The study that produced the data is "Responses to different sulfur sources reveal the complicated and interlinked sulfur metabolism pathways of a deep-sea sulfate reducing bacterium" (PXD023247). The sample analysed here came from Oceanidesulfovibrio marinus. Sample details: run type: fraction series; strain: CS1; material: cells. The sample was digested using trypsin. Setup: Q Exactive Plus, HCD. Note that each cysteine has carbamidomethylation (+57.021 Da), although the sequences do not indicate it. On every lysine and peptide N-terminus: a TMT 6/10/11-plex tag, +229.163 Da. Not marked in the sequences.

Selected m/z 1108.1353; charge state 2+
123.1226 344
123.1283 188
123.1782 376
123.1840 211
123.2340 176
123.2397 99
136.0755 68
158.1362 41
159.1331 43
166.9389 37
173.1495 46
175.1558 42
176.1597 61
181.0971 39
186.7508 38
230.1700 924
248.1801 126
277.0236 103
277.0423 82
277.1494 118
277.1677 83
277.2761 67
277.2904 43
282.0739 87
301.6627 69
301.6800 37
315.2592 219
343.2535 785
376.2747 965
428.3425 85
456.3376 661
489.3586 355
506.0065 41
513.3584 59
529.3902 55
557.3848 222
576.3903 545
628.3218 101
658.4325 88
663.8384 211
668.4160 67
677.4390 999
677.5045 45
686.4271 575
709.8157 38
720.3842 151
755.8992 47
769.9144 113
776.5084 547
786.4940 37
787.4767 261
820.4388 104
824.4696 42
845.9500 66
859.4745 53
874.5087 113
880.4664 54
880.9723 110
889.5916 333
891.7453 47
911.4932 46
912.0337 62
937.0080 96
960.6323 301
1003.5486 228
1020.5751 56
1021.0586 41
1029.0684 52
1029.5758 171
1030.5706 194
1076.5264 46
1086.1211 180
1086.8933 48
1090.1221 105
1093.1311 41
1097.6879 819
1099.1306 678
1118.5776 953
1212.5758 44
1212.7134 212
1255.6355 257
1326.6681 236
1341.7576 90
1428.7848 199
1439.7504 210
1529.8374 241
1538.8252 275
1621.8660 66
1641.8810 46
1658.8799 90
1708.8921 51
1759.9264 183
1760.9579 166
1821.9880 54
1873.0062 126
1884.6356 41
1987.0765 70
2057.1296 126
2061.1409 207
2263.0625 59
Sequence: LLTETSEDHALVTSLK 99%
Modified residues: only the fixed ones
Precursor error: +2.1 ppm
Backbone bonds with an ion: 15 of 15
Stretches of unproven order: none
Labelled peaks: y(1) +K 376.2747, y(2) +L 489.3586, y(3) +S 576.3903, y(4) +T 677.4390, y(5) +V 776.5084, y(6) +L 889.5916, y(7) +A 960.6323, y(8) +H 1097.6879, y(9) +D 1212.7134, y(10) +E 1341.7576, y(11) +S 1428.7848, y(12) +T 1529.8374, y(13) +E 1658.8799, y(14) +T 1759.9264, y(14)^2 880.4664, y(15) +L 1873.0062, y(15)^2 937.0080, b(1) +L 343.2535, b(2) +L 456.3376, b(3) +T 557.3848, b(4) +E 686.4271, b(5) +T 787.4767, b(6) +S 874.5087, b(7) +E 1003.5486, b(8) +D 1118.5776, b(9) +H 1255.6355, b(9)^2 628.3218, b(10) +A 1326.6681, b(10)^2 663.8384, b(11) +L 1439.7504, b(11)^2 720.3842, b(12) +V 1538.8252, b(12)^2 769.9144, b(13)^2 +T 820.4388, b(4)-H2O 668.4160, b(13)-H2O 1621.8660, b(14)-H2O 1708.8921, b(15)-H2O 1821.9880, b(15)-H2O^2 911.4932, a(1) 315.2592, a(2) 428.3425, a(3) 529.3902, a(4) 658.4325, precursor-H2O^2 1099.1306, whole tag 230.1700, y(14)^2 13C 880.9723